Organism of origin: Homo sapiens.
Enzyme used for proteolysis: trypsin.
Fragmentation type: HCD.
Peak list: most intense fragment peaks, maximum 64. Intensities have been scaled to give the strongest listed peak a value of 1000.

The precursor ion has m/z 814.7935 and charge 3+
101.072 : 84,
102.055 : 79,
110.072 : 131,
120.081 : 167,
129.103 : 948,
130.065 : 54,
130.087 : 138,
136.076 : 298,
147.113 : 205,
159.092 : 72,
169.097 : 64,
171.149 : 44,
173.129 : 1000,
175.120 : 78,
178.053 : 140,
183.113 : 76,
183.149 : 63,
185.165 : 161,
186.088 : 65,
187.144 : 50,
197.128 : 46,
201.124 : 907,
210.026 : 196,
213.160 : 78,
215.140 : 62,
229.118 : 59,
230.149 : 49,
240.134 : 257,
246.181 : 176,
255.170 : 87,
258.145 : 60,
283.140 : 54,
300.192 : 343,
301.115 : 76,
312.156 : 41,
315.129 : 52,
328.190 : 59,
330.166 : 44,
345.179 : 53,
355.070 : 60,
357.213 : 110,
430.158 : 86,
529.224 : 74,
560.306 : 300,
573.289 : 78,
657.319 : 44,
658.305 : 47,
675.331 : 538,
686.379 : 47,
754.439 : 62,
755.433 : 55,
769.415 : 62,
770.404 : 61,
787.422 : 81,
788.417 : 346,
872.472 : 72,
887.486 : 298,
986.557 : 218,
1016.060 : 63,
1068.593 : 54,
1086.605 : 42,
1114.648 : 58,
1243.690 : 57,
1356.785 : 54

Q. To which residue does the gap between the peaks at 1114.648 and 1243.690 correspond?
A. Gap 129.042: glutamate (E), residue mass 129.043.

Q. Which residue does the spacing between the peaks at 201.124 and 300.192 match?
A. The two peaks differ by 99.068; this matches valine (V), residue mass 99.068.

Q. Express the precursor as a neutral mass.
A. That works out to 2441.359 Da: (m/z − 1.00728) × 3.

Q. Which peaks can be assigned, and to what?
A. y1 +K at 147.113; y2 +V at 246.181; y5 +GQE at 560.306; y6 +N[Deamidated] at 675.331; y7 +I at 788.417; y8 +V at 887.486; y9 +V at 986.557; y10 +K at 1114.648; y11 +E at 1243.690; y12 +I at 1356.785; b2 +SL at 201.124; b3 +V at 300.192; b8 at 872.472; b10 +LT at 1086.605; y1-H2O at 129.103; y1-NH3 at 130.087; y3-H2O at 357.213; y6-H2O at 657.319; y6-NH3 at 658.305; y7-H2O at 770.404; b2-H2O at 183.113; b10-H2O at 1068.593; a2 at 173.129; internal LV-CO at 185.165; internal GQ at 186.088; internal LT-CO at 187.144; internal LT-H2O at 197.128; internal LV at 213.160; internal LT at 215.140; internal LD at 229.118; internal TK at 230.149; internal EK-H2O at 240.134; internal EK at 258.145; internal N[Deamidated]GQ at 301.115; internal LDT-H2O at 312.156; internal GQE at 315.129; internal LDT at 330.166; internal DTK at 345.179; internal N[Deamidated]GQE at 430.158; Imm-Q at 101.072; Imm-E at 102.055

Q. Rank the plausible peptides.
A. SLVLDTKDLTIEKVVIN[Deamidated]GQEVK (confidence 0.99)

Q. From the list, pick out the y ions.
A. y1, y2, y5, y6, y7, y8, y9, y10, y11 and y12.